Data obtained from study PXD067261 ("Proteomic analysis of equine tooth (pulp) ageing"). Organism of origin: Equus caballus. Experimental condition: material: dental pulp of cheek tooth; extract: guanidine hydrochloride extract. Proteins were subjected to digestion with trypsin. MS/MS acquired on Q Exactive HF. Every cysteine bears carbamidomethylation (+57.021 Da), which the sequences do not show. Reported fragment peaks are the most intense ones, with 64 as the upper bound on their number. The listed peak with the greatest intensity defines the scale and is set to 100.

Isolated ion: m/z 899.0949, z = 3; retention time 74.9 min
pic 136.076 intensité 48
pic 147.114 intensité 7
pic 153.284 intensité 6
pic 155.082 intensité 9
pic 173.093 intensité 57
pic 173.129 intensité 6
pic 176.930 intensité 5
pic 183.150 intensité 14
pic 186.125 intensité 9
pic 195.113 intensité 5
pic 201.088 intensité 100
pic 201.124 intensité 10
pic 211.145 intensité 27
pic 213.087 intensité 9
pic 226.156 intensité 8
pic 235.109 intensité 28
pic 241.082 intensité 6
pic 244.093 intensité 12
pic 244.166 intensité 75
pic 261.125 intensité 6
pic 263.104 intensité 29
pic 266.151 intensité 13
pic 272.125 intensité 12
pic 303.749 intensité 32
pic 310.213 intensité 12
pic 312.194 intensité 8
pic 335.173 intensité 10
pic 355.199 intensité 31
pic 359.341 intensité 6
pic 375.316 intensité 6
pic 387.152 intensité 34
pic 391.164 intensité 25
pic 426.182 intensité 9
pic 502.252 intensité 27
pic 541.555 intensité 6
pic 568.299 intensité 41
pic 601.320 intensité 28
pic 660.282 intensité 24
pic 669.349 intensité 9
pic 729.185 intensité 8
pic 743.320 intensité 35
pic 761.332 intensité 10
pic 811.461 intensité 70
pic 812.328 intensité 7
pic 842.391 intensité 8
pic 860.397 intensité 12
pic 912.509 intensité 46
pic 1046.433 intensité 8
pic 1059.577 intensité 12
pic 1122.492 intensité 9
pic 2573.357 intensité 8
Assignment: AEADPPACYATVFDQFTPLVEEPK (prob. 99%)
Elemental formula: C122H179N27O40S
Calculated monoisotopic mass: 2694.2523 Da
Precursor mass error: +3.9 ppm
Explained intensity: 81%
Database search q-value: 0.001
Protein: Albumin (ALB, A0A3Q2I2E9)
Peptide ends: one end was not made by the enzyme
Ion assignments:
201.09 b2
244.17 y2
811.46 y7
173.09 a2
136.08 Imm-Y
912.51 y8
568.30 int PLVEE
387.15 b4
355.20 y3-H2O
263.10 int FD
601.32 y5
235.11 int YA
211.15 int PL
502.25 y4
391.16 int FDQ
660.28 int PPACYA
183.15 int PL-CO
266.15 int PPA
310.21 int PLV
244.09 int DQ
1059.58 y9
272.13 b3
201.12 int TV
213.09 int DP
426.18 int PPAC
1046.43 b10
226.16 y2-H2O
312.19 int TPL
147.11 y1
812.33 b8
173.13 int TV-CO
195.11 int PP